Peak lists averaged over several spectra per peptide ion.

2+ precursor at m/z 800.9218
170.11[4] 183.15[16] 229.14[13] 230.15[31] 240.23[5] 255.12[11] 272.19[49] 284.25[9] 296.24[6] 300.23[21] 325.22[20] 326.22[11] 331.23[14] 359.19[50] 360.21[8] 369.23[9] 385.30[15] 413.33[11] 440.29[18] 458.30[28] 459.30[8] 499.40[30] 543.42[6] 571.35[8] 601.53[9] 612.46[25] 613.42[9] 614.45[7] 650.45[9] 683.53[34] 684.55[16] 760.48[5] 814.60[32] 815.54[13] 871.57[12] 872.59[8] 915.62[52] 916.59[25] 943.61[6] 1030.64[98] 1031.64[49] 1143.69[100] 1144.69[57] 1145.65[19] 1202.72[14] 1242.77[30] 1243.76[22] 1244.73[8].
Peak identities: 230.15 = b3 | 255.12 = y2-NH3 | 272.19 = y2 | 331.23 = a4 | 359.19 = b4 | 360.21 = b4 isotope | 385.30 = y3 | 440.29 = b5-H2O | 458.30 = b5 | 459.30 = b5 isotope | 499.40 = y4 | 543.42 = a6 | 571.35 = b6 | 612.46 = y5 | 613.42 = y5 isotope | 683.53 = y6 | 684.55 = y6 isotope | 814.60 = y7 | 815.54 = y7 isotope | 915.62 = y8 | 916.59 = y8 isotope | 1030.64 = y9 | 1031.64 = y9 isotope | 1143.69 = y10 | 1144.69 = y10 isotope | 1242.77 = y11 | 1243.76 = y11 isotope
Call: SAAEVIDTMAINLPR 99%
PTMs: none | Elemental formula: C68H117N19O23S | Order not fixed by the main ion series: S1-A3, P14-R15

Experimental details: Species: Zea mays. Fragmentation | HCD. Low-resolution MS/MS; allow 0.5 m/z on fragment masses.